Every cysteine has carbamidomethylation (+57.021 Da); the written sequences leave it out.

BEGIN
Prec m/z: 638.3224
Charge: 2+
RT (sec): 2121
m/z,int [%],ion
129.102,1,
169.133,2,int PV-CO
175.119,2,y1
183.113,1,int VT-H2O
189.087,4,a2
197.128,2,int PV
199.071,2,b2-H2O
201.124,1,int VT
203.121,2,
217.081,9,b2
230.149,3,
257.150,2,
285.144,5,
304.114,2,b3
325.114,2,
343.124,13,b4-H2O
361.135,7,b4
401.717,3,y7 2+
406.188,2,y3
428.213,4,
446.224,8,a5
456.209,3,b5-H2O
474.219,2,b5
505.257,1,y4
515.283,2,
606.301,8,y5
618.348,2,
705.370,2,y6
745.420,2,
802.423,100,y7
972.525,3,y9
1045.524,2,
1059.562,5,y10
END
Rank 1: SESGIPVTVACR
Confidence: firm
Modifications: only the fixed ones
Mass error: +1.1 ppm
Share of listed intensity explained: 87%
Bonds covered: 9 of 11
Source protein: Saccharopine dehydrogenase [NADP(+), L-glutamate-forming] (SMACR_02595, A0A8S9A061)
Neutral mass: 1274.630 Da
Cleavage: one end was not made by the enzyme
Residues the ladder does not order: S1-E2, A10-C11

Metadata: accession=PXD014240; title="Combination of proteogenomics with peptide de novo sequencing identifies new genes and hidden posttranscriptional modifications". The sample was prepared from Sordaria macrospora. Sample conditions: strain: R19027 (wild type); genotype: wild type; genome: PRJNA391581; material: mycelium; time: 7 days; medium: BMM liquid medium; method: trypsin digestion, pH 8. Proteins were cut into peptides with trypsin.